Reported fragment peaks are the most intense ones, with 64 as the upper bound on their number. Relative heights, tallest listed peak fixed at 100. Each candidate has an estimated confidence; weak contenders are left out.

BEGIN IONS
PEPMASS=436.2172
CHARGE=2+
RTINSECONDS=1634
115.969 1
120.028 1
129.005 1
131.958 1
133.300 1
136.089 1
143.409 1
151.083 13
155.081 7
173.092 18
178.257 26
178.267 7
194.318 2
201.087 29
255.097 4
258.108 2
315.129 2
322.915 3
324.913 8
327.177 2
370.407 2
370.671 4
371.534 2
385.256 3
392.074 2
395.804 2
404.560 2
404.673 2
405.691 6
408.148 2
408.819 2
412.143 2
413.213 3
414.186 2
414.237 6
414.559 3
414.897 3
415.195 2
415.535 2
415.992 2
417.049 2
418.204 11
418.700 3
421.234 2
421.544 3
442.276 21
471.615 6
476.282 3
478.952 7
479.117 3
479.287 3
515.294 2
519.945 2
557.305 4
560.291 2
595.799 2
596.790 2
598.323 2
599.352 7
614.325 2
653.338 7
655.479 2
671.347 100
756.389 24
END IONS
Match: AEGGDGPRL
Assignment confidence: confident
Close rivals: -
Molecular formula: C35H58N12O14 | Monoisotopic mass: 870.4195 Da | Explained intensity: 50% | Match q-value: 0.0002 | Protein match: Arginine/serine-rich protein PNISR (PNISR, Q8TF01) | Organism: Homo sapiens | Observed mass: 870.420 Da | Residues whose order the peaks leave open: A1-E2, P7-R8
Peaks accounted for: y3 +PRL 385.256; y4 +G 442.276; y5 +D 557.305; y6 +G 614.325; y7 +G 671.347; b2 +AE 201.087; b3 +G 258.108; b4 +G 315.129; b8(2+) 370.671; y7-H2O 653.338; b5-H2O 412.143; a2 173.092; int(GP) 155.081

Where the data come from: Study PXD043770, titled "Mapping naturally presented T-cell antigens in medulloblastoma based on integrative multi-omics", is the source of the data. Sampled organism(s): Homo sapiens. Recorded for this sample: material: brain tumor tissue; clinical group: medulloblastoma; extract: HLA class I immunoprecipitation (W6/32). Undigested sample; no protease applied. Fragmentation by CID; spectra measured on Orbitrap Fusion Lumos.